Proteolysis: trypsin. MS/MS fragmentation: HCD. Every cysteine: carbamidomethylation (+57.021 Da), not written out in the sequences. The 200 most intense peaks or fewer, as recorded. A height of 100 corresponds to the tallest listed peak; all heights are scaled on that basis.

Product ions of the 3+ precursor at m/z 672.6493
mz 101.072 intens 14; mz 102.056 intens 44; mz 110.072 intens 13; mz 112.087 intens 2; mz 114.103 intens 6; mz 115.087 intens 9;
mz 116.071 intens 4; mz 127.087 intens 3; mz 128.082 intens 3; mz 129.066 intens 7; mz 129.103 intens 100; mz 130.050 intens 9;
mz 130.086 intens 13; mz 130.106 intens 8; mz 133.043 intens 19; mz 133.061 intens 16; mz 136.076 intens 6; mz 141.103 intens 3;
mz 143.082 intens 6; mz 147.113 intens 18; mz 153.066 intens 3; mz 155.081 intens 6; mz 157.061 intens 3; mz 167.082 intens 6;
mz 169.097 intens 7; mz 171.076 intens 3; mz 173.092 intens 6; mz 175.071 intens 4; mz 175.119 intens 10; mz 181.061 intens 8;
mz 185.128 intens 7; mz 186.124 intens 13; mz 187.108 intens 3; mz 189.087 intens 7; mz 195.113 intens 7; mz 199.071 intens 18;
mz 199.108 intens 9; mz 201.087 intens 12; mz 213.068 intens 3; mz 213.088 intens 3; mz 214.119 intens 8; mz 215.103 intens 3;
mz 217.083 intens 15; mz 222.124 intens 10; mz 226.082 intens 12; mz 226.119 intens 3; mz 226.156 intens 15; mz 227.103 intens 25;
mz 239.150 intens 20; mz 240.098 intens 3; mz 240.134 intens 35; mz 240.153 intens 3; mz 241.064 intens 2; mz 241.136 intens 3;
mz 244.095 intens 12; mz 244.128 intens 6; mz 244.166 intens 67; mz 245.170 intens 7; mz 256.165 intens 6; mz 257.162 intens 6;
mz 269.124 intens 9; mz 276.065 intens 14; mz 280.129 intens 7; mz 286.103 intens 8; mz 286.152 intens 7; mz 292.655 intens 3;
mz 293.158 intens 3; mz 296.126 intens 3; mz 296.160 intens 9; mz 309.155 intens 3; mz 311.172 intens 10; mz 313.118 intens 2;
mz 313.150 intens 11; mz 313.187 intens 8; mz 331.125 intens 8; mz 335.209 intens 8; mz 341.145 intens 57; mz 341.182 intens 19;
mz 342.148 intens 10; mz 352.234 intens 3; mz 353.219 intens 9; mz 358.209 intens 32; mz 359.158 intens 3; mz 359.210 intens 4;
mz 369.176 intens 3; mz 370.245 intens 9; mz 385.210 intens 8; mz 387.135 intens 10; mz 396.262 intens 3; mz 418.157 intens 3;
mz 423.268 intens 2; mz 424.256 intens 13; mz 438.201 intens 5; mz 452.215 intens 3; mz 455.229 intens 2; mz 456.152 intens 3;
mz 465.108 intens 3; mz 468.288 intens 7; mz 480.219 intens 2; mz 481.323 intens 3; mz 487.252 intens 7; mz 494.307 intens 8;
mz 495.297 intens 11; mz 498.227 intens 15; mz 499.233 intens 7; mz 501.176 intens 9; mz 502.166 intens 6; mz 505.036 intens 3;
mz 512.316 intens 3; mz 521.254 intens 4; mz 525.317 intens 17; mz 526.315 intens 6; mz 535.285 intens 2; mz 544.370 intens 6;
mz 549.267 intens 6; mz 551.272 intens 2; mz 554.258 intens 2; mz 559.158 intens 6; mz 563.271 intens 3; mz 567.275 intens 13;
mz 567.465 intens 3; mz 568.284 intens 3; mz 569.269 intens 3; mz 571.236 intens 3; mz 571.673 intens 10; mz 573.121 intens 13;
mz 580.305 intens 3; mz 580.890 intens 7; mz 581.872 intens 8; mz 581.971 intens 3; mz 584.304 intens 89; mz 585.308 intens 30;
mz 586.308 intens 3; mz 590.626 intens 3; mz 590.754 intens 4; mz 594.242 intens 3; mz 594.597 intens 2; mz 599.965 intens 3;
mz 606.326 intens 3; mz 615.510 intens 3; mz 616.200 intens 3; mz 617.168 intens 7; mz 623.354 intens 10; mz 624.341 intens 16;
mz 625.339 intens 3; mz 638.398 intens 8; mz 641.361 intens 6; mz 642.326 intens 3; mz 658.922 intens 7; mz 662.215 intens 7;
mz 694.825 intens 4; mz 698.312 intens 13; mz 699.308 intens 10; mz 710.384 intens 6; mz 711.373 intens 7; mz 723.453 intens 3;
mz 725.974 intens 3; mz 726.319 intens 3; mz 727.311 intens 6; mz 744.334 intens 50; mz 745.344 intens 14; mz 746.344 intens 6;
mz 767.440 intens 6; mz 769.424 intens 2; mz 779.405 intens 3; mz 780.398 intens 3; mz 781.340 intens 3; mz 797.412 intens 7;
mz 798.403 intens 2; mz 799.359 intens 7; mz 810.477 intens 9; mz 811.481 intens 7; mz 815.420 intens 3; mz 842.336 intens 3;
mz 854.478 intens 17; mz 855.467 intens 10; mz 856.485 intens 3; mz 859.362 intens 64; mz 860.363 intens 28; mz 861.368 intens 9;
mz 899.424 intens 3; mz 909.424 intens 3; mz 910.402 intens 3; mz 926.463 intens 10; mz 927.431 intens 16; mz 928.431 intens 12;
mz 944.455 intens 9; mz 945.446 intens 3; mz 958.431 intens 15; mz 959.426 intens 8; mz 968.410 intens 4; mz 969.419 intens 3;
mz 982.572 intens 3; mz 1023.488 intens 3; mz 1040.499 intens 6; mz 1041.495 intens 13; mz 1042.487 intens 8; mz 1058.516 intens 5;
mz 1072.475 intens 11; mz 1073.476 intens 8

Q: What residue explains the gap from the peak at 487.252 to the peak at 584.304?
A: Peak-to-peak difference 97.052; matches proline (P), residue mass 97.053.

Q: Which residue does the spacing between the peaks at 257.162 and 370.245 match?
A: With a residue mass of 113.084, leucine or isoleucine (L/I) matches the gap of 113.083.

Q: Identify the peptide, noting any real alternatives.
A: QKIAAESSENVDCPENPK
ID confidence: 0.99

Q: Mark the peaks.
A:
101.072 → a1
102.056 → imm. E
115.087 → internal AA-CO
129.103 → y1-H2O
130.086 → y1-NH3
130.106 → y1-H2O+i
133.043 → imm. C(cam)
143.082 → internal AA
147.113 → y1
157.061 → internal SS-H2O
173.092 → internal AE-CO
175.071 → internal SS
185.128 → internal IA
186.124 → internal NV-CO
187.108 → internal VD-CO
189.087 → internal ES-CO
199.071 → internal ES-H2O
199.108 → internal PE-CO
201.087 → internal AE
214.119 → internal NV
215.103 → internal VD
217.083 → internal ES
226.082 → internal EN-H2O
226.156 → y2-H2O
227.103 → internal PE
239.150 → b2-H2O
240.134 → b2-NH3
240.153 → b2-H2O+i
241.136 → b2-NH3+i
244.095 → internal EN
244.128 → y4²⁺
244.166 → y2
245.170 → y2+i
256.165 → internal IAA
257.162 → b2
276.065 → internal DC
292.655 → y5²⁺
331.125 → internal SEN
341.145 → internal PEN
341.182 → y3-NH3
342.148 → internal PEN+i
352.234 → b3-H2O
353.219 → b3-NH3
358.209 → y3
359.158 → internal AAES
359.210 → y3+i
370.245 → b3
385.210 → internal IAAE
387.135 → internal CPE
418.157 → internal SSEN
423.268 → b4-H2O
424.256 → b4-NH3
438.201 → internal PENP
487.252 → y4
494.307 → b5-H2O
495.297 → b5-NH3
501.176 → internal CPEN
512.316 → b5
567.275 → y5-NH3
568.284 → y5-NH3+i
584.304 → y5
585.308 → y5+i
586.308 → y5+2i
623.354 → b6-H2O
624.341 → b6-NH3
625.339 → b6-NH3+i
641.361 → b6
710.384 → b7-H2O
711.373 → b7-NH3
726.319 → y6-H2O
727.311 → y6-NH3
744.334 → y6
745.344 → y6+i
746.344 → y6+2i
797.412 → b8-H2O
798.403 → b8-NH3
815.420 → b8
842.336 → y7-NH3
859.362 → y7
860.363 → y7+i
861.368 → y7+2i
926.463 → b9-H2O
958.431 → y8
959.426 → y8+i
1040.499 → b10-H2O
1041.495 → b10-NH3
1058.516 → b10
1072.475 → y9
1073.476 → y9+i

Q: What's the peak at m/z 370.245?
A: The peak at m/z 370.245 belongs to b3, i.e. the first 3 residues (QKI), charge 1+.

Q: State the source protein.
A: Leucine-rich repeat flightless-interacting protein 1 (LRRFIP1, Q32MZ4), residues 632 to 649.